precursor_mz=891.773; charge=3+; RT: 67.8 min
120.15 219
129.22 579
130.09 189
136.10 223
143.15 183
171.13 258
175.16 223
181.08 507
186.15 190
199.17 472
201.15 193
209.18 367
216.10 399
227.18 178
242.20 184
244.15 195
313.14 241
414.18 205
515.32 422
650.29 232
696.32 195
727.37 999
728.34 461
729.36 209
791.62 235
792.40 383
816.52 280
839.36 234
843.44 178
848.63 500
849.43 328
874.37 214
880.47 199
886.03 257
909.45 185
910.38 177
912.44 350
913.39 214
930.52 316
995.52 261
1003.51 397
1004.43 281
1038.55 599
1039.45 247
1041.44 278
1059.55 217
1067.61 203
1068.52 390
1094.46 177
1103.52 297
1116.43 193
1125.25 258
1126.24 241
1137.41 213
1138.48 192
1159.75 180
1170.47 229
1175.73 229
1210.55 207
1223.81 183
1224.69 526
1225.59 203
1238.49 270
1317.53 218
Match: EPPTNEFYLHQFEEGKPDLNLR
Confidence in the match: 0.99
Modified residues: none | Explained intensity: 42% | Organism: Exaiptasia diaphana | Order not fixed by the main ion series: E1-P2, F7-Y8, H10-Q11, G15-K16, P17-D18, L19-L21
Marked peaks: 175.16 [y1] | 515.32 [y4] | 727.37 [y6] | 912.44 [y8] | 1041.44 [y9] | 1170.47 [y10] | 1317.53 [y11] | 792.40 [y13(2+)] | 848.63 [y14(2+)] | 1003.51 [y16(2+)] | 1068.52 [y17(2+)] | 1125.25 [y18(2+)] | 1175.73 [y19(2+)] | 227.18 [b2] | 1210.55 [b10-H2O] | 199.17 [a2] | 650.29 [b6-H2O or y11-H2O(2+)] | 816.52 [y20(3+) or b13(2+)] | 886.03 [prec-H2O(3+)] | 120.15 [Imm-F] | 136.10 [Imm-Y] | 728.34 [y6 isotope] | 913.39 [y8 isotope]

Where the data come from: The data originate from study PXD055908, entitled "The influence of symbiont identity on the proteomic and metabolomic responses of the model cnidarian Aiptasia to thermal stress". The sample was obtained from Exaiptasia diaphana. Experimental condition: material: host tissue fraction (symbionts removed). The digesting enzyme was trypsin. Precursors were fragmented using HCD; instrument: Orbitrap Fusion Lumos. Fragments were measured at unit resolution, so match them within 0.5 m/z.